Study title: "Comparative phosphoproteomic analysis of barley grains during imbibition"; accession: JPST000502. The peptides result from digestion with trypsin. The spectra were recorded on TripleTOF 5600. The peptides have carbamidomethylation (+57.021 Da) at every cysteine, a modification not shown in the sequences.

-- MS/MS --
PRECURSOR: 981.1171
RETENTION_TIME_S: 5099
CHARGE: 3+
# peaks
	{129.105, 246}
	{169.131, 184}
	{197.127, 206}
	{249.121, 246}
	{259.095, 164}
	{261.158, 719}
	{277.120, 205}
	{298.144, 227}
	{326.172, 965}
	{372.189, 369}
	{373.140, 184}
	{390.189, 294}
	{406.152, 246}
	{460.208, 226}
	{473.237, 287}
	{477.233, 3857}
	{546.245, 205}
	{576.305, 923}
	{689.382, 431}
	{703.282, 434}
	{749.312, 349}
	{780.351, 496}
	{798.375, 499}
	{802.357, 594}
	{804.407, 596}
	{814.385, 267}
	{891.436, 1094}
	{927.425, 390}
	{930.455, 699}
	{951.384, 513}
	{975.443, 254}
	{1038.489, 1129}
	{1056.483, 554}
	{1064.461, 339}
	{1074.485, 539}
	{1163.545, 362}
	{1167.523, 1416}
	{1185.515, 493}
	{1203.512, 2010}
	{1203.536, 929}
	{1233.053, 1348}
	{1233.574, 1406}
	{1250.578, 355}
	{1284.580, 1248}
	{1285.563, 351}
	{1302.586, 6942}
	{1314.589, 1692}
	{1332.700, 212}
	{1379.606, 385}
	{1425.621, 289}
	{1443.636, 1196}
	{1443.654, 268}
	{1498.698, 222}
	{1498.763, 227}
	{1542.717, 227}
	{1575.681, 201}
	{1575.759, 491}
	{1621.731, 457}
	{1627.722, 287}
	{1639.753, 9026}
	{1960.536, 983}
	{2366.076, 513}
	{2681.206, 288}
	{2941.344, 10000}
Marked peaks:
m/z 261.158: y2
m/z 477.233: y4
m/z 576.305: y5
m/z 689.382: y6
m/z 804.407: y7
m/z 891.436: y8
m/z 1038.489: y9
m/z 1167.523: y10
m/z 1314.589: y11
m/z 1443.636: y12
m/z 1542.717: y13
m/z 1639.753: y14
m/z 373.140: b3
m/z 798.375: b7
m/z 1074.485: b9
m/z 1203.512: b10
m/z 1302.586: b11
m/z 1498.698: b13
m/z 1627.722: b14
m/z 814.385: b14++
m/z 2366.076: b20
m/z 1233.053: b21++
m/z 2681.206: b23
m/z 372.189: y3-H2O
m/z 460.208: y4-NH3
m/z 1425.621: y12-H2O
m/z 1575.759: y14-CH4SO
m/z 1621.731: y14-H2O
m/z 1163.545: y20-H2O++
m/z 780.351: b7-H2O
m/z 927.425: b8-H2O
m/z 1056.483: b9-H2O
m/z 1185.515: b10-H2O
m/z 1284.580: b11-H2O
m/z 1285.563: b11-NH3
m/z 975.443: p-NH3+++
m/z 2941.344: p
m/z 259.095: int. EE
m/z 277.120: int. EF
m/z 326.172: int. EVP
m/z 473.237: int. PVEF
Best hit: ENEKPAEFEEVPVEFEM[Oxidation]SDLVSENK
Reliability: high
Not ruled out: n/a
Calculated mass: 2940.3223 Da | Mass error: +2.4 ppm | Explained intensity: 84% | Backbone bonds with an ion: 16 of 24 | Measured neutral mass: 2940.329 Da